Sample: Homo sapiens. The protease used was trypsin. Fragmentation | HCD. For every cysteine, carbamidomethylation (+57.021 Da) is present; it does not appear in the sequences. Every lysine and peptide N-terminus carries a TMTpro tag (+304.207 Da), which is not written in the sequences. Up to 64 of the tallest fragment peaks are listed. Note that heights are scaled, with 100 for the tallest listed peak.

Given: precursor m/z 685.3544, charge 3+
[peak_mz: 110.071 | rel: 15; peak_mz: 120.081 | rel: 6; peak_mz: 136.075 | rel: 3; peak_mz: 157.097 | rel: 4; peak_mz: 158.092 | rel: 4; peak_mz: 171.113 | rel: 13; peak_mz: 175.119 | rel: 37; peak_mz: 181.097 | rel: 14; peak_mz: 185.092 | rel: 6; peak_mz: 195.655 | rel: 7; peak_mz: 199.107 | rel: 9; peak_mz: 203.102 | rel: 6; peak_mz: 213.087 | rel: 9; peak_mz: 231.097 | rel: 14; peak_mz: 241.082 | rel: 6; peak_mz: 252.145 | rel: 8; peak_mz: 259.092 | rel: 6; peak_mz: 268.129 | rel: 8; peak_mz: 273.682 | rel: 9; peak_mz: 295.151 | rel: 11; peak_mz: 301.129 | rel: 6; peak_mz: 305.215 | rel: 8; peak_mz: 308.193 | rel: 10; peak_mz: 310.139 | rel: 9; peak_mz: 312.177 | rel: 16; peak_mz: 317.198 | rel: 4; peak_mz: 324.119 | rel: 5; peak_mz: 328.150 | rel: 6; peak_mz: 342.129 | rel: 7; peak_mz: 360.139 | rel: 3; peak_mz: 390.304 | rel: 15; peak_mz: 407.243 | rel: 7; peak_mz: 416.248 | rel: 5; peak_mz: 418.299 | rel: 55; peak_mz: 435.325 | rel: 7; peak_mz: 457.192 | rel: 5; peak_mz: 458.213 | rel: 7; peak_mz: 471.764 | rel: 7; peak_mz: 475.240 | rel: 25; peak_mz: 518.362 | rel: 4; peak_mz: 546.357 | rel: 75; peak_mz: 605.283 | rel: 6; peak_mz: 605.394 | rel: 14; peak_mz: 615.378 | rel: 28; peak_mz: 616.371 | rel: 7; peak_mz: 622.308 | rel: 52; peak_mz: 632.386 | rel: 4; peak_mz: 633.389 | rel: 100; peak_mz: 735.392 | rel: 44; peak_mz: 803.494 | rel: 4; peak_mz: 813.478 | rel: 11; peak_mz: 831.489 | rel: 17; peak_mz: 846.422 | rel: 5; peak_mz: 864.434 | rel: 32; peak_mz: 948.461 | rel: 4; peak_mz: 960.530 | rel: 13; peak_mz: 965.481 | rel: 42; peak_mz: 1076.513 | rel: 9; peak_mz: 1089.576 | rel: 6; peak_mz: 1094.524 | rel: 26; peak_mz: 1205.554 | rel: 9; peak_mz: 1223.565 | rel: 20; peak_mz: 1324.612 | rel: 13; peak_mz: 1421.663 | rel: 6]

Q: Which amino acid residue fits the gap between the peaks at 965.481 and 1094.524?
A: Here the gap is 129.043, a match for glutamate (E) with its residue mass of 129.043.

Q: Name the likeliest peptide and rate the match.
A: {"IQSPTEETEIFYHR": "99%"}

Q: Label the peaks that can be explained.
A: 633.389: b3, 546.357: b2, 418.299: b1, 622.308: y4, 735.392: y5, 965.481: y7, 175.119: y1, 864.434: y6, 615.378: b3-H2O, 1094.524: y8, 475.240: y3, 1223.565: y9, 831.489: b5, 312.177: y2, 110.071: immonium H, 390.304: a1, 181.097: internal-PT-H2O, 605.394: a3, 231.097: internal-TE, 960.530: b6, 171.113: internal-PT-CO, 1324.612: y10, 813.478: b5-H2O, 295.151: y2-NH3, 213.087: internal-TE-H2O, 310.139: internal-PTE-H2O, 1076.513: y8-H2O, 199.107: internal-PT, 1205.554: y9-H2O, 305.215: cleaved tag, 342.129: internal-TEE-H2O, 458.213: y3-NH3, 328.150: internal-PTE, 241.082: internal-EE-H2O, 185.092: internal-SP, 605.283: y4-NH3, 120.081: immonium F, 1421.663: y11, 1089.576: b7, 203.102: internal-TE-CO, 301.129: internal-YH, 259.092: internal-EE, 846.422: y6-H2O, 457.192: internal-PTEE, 158.092: y1-NH3, 803.494: a5, 948.461: y7-NH3, 157.097: internal-SP-CO, 518.362: a2, 136.075: immonium Y, 360.139: internal-TEE

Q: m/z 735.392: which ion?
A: The m/z 735.392 peak is y5, meaning the last 5 residues (IFYHR), charge 1+.

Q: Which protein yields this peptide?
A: Sideroflexin-4 (SFXN4, Q6P4A7), residues 322 to 335.

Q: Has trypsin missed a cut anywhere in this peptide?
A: Missed sites: 0.